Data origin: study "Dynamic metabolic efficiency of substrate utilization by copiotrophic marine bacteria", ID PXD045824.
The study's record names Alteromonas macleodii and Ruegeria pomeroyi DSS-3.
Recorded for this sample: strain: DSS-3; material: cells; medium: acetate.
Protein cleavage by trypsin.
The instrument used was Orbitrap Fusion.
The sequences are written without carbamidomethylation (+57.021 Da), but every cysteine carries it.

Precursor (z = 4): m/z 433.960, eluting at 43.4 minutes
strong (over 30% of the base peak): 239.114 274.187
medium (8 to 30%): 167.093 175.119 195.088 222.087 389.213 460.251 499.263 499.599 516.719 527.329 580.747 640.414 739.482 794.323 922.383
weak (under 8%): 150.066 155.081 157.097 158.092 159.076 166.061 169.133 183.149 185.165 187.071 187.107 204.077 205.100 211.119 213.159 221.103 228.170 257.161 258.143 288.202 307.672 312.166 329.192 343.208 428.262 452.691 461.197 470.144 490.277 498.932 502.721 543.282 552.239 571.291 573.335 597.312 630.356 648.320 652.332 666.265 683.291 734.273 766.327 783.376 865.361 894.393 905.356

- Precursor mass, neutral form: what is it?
  It comes to 1731.811 Da, via (m/z − 1.00728) × 4.

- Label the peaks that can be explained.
  274.187 -> y2 | 239.114 -> b2 | 175.119 -> y1 | 460.251 -> y4 | 389.213 -> y3 | 516.719 -> b9^2 | 580.747 -> b11^2 | 666.265 -> internal PVGCHD | 211.119 -> a2 | 157.097 -> internal VG | 159.076 -> internal AD-CO | 257.161 -> y2-NH3 | 158.092 -> y1-NH3 | 452.691 -> b8^2 | 573.335 -> y5 | 552.239 -> b10^2 | 221.103 -> b2-H2O | 630.356 -> y6 | 187.071 -> internal AD | 470.144 -> internal GCHD

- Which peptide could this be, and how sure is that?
  THPVGCHDQAGLADVR
Posterior probability: 0.99
Apparently also in the isolation window: KVIVVPGR (2+), giving 228.170 -> b2 | 329.192 -> y3 | 428.262 -> y4 | 527.329 -> y5 | 640.414 -> y6 | 739.482 -> y7